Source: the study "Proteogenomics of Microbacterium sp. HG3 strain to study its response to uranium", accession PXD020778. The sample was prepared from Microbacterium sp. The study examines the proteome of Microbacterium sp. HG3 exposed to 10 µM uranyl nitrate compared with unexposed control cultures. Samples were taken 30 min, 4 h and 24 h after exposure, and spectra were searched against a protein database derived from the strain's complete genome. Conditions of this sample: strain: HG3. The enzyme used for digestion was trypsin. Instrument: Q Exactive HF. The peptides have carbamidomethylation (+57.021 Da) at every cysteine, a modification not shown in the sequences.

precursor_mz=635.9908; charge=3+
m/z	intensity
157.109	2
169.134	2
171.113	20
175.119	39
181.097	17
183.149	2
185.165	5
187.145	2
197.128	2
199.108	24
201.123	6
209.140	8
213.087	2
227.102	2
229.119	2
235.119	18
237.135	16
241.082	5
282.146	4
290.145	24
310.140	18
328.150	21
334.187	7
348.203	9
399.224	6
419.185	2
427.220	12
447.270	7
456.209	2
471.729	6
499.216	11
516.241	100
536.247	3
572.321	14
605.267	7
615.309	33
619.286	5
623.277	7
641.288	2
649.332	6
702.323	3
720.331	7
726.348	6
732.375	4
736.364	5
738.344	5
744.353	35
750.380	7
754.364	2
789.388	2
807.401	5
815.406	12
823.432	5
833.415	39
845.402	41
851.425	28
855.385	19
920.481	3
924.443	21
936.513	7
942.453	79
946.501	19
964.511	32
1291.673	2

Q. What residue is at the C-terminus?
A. Arginine, written R.

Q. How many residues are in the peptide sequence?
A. 17 residues long.

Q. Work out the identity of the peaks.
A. 175.12 (y1); 290.15 (y2); 419.19 (y3); 516.24 (y4); 615.31 (y5); 744.35 (y6); 845.40 (y7); 942.45 (y8); 471.73 (y8^2+); 348.20 (b3); 447.27 (b4); 649.33 (b6); 750.38 (b7); 851.43 (b8); 964.51 (b9); 157.11 (y1-H2O); 499.22 (y4-NH3); 726.35 (y6-H2O); 924.44 (y8-H2O); 732.38 (b7-H2O); 833.42 (b8-H2O); 946.50 (b9-H2O); 183.15 (a2); 823.43 (a8); 936.51 (a9); 169.13 (internal VP-CO); 171.11 (internal PT-CO); 181.10 (internal PT-H2O); 197.13 (internal VP); 199.11 (internal PT); 201.12 (internal EV-CO); 209.14 (internal HV-CO); 227.10 (internal PE); 229.12 (internal EV); 235.12 (internal PH); 237.14 (internal HV); 310.14 (internal PTE-H2O); 328.15 (internal PTE); 334.19 (internal PHV); 427.22 (internal PTEV); 536.25 (internal PHVSD)

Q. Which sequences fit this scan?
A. LPHVSDTTLPTEVPEDR [99%]